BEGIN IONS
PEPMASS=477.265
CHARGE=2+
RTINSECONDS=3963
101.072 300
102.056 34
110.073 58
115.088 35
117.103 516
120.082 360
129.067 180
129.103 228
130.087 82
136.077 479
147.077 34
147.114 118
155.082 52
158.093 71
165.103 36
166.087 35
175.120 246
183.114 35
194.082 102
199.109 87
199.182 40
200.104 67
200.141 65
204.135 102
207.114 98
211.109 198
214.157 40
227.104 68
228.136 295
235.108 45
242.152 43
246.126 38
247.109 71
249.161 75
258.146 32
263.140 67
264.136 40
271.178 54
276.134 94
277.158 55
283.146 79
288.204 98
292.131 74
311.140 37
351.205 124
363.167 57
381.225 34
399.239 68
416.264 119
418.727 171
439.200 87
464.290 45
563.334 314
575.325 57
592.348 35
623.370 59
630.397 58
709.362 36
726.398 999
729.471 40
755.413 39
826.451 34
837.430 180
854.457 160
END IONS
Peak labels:
y1 +R: 175.120
y2 +I: 288.204
y3 +Q: 416.264
y4 +F: 563.334
y5 +Y: 726.398
y6 +Q: 854.457
b2 +VQ: 228.136
y1-NH3: 158.093
y2-NH3: 271.178
y3-NH3: 399.239
y6-NH3: 837.430
b2-NH3: 211.109
a2: 200.141
internal-QI-CO: 214.157
internal-QI: 242.152
internal-QY-CO: 264.136
internal-FQ: 276.134
internal-YF-CO: 283.146
internal-QY: 292.131
internal-YF: 311.140
internal-QYF: 439.200
imm. Q: 101.072
imm. F: 120.082
imm. Y: 136.077
Sequences that fit: {"VQYFQIR": "almost certain, 99%"}
Mods: none | Elemental formula: C45H68N12O11 | Share of listed intensity explained: 59% | Bonds covered: 6 of 6 | Protein: Metalloaminopeptidase (LAP41, A0A1D8PJE0) | Location: 444-450
Likely interfering peptide: GAAYQIFGK (2+), giving b2 129.067, y1 147.114, b3 200.104, y2 204.135, y3 351.205, b4 363.167, y4 464.290, y5 592.348, y6 755.413, y7 826.451

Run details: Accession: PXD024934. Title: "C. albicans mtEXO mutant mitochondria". This sample is of Candida albicans origin. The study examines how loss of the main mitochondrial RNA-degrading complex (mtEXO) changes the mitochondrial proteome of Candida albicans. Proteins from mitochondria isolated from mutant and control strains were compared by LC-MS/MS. Recorded for this sample: material: isolated mitochondria; extract: FASP trypsin digest. Digested with trypsin. Fragmentation was carried out by HCD, with LTQ Orbitrap Elite as the instrument.